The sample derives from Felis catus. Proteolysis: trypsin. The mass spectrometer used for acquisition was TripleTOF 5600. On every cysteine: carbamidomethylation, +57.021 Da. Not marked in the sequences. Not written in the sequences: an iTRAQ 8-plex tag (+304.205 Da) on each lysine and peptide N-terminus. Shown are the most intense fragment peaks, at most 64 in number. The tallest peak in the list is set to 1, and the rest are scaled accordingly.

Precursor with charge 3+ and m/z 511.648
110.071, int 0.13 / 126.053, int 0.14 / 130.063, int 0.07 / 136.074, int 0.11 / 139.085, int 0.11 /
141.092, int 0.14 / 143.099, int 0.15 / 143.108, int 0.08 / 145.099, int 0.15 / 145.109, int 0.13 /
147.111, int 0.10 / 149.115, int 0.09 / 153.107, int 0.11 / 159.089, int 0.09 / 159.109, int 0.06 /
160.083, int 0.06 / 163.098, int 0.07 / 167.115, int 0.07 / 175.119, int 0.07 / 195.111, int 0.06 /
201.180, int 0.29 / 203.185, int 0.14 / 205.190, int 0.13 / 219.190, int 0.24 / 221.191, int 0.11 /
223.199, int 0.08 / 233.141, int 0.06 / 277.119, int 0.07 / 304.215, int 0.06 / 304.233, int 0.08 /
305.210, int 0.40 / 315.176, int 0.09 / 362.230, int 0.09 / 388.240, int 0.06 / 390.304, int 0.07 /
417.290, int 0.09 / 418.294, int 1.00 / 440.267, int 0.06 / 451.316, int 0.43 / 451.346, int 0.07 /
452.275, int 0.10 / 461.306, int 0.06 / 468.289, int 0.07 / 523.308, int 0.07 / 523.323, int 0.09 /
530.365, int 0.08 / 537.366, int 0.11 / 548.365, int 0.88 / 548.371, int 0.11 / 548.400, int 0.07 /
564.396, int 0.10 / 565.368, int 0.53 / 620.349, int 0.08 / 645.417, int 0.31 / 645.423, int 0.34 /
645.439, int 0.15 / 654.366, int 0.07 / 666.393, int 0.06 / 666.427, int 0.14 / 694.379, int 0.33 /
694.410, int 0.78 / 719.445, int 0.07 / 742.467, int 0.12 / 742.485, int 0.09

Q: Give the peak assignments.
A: 390.304 is a1, 418.294 is b1, 451.316 is y1, 530.365 is y2-H2O, 537.366 is a2, 548.371 is y2, 565.368 is b2, 645.423 is y3, 694.410 is b3, 742.485 is y4

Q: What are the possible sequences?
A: IFEPPPPK (prob. 0.99)

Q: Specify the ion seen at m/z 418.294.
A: The peak at m/z 418.294 is assigned to b1, which represents the first residue (I), charge 1+.

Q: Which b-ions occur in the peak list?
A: b1, b2 and b3.